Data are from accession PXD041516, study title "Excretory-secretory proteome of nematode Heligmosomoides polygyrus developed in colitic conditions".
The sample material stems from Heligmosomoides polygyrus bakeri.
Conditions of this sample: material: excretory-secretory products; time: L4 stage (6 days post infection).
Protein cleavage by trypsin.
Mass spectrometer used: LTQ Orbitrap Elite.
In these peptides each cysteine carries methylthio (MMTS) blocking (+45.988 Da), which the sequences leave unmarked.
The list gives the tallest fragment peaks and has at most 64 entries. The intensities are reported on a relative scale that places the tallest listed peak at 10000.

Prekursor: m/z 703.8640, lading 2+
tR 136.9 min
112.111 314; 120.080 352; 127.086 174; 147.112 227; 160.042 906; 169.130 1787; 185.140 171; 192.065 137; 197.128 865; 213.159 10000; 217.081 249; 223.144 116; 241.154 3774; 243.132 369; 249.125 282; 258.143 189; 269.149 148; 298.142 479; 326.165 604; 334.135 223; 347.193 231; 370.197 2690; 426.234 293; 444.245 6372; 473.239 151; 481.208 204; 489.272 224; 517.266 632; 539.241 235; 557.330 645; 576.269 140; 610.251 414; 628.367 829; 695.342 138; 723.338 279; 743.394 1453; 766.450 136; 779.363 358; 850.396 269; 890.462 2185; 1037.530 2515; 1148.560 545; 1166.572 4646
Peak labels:
120.080,immonium F
147.112,y1
213.159,a2
223.144,b2-H2O
241.154,b2
243.132,int IE
258.143,y2-H2O
298.142,int PAE
347.193,y3
370.197,b3
426.234,y4-H2O
444.245,y4
481.208,int FFDA
489.272,a4
517.266,b4
557.330,y5
628.367,y6
743.394,y7
779.363,b6
850.396,b7
890.462,y8
1037.530,y9
1148.560,y10-H2O
1166.572,y10
Best match: [Delta:H(2)C(2)]-TIEFFDALPAEK (prob. 0.70)